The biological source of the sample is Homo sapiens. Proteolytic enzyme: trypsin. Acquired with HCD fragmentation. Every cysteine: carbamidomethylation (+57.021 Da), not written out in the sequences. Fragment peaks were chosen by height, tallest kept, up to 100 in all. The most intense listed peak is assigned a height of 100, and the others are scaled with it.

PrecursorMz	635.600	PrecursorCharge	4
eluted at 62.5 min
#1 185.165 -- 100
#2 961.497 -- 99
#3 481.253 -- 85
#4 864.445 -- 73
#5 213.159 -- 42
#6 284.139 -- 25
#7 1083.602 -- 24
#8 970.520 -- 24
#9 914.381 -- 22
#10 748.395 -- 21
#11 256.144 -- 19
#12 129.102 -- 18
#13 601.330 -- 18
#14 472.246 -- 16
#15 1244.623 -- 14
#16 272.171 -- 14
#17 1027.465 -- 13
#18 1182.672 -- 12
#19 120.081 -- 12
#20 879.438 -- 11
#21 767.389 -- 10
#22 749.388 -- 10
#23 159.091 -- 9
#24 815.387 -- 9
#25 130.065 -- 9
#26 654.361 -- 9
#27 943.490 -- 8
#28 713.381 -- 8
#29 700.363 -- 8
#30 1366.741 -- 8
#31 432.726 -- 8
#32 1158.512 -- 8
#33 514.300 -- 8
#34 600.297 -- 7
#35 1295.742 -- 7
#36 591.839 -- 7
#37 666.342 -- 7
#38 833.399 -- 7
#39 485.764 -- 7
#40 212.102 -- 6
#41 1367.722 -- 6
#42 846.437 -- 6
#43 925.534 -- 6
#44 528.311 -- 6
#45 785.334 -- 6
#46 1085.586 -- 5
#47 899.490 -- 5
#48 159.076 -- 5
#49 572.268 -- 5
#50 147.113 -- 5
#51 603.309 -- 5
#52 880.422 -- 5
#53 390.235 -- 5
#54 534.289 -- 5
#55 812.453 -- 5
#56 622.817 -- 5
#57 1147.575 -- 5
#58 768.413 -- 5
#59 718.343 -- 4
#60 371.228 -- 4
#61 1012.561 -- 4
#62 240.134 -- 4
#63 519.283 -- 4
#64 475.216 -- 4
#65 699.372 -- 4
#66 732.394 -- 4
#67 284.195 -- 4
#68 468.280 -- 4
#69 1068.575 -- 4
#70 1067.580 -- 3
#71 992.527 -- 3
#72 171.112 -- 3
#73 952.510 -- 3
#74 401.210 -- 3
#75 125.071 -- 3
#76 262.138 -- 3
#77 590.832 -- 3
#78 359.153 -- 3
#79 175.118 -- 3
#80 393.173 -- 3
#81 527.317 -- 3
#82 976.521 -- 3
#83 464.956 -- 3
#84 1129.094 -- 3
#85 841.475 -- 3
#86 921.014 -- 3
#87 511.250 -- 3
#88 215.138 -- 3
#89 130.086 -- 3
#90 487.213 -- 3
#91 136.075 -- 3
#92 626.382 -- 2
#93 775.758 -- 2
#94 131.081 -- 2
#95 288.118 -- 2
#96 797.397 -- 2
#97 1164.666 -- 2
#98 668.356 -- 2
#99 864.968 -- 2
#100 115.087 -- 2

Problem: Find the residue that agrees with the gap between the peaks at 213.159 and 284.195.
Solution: That is a gap of 71.036, so it matches alanine (A) (residue mass 71.037).

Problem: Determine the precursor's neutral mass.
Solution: It is 2538.371 Da, since (m/z − 1.00728) × 4 gives that value.

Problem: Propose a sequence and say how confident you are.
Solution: LVASAEQLLKELPWPPTFEKDK
Estimated confidence: near certain

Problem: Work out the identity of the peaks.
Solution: a(2)+ = 185.165, y(8)+ = 961.497, y(8)++ = 481.253, y(7)+ = 864.445, b(2)+ = 213.159, PW internal = 284.139, PW-CO internal = 256.144, y(1)-H2O+ = 129.102, y(8)-H2O++ = 472.246, y(10)+ = 1244.623, b(11)+ = 1182.672, immonium F = 120.081, y(6)+ = 767.389, y(6)-H2O+ = 749.388, immonium W = 159.091, y(8)-H2O+ = 943.490, PPTFEK internal = 700.363, y(7)++ = 432.726, b(12)+ = 1295.742, b(11)++ = 591.839, y(5)+ = 666.342, y(7)-H2O+ = 846.437, b(9)+ = 925.534, AS internal = 159.076, PPTFE internal = 572.268, y(1)+ = 147.113, PTFEK internal = 603.309, y(3)+ = 390.235, b(8)+ = 812.453, y(10)++ = 622.817, y(9)+ = 1147.575, PTFEKD internal = 718.343, b(4)+ = 371.228, PTFE internal = 475.216, b(7)+ = 699.372, b(3)+ = 284.195, KELP internal = 468.280, VA internal = 171.112, y(2)+ = 262.138, ASAE internal = 359.153, b(10)++ = 527.317, y(16)-NH3++ = 976.521, y(15)++ = 921.014, y(1)-NH3+ = 130.086, AS-CO internal = 131.081, SAE internal = 288.118, b(11)-H2O+ = 1164.666

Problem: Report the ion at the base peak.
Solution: It is a(2)+ at m/z 185.165: the first 2 residues (LV), charge 1+, minus CO.

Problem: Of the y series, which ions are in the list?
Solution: y1, y2, y3, y5, y6, y7, y8, y9, y10 and y15.

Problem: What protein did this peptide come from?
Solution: Dipeptidyl peptidase 3 (DPP3, Q9NY33), residues 346 to 367.

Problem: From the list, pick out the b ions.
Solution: b2, b3, b4, b7, b8, b9, b10, b11 and b12.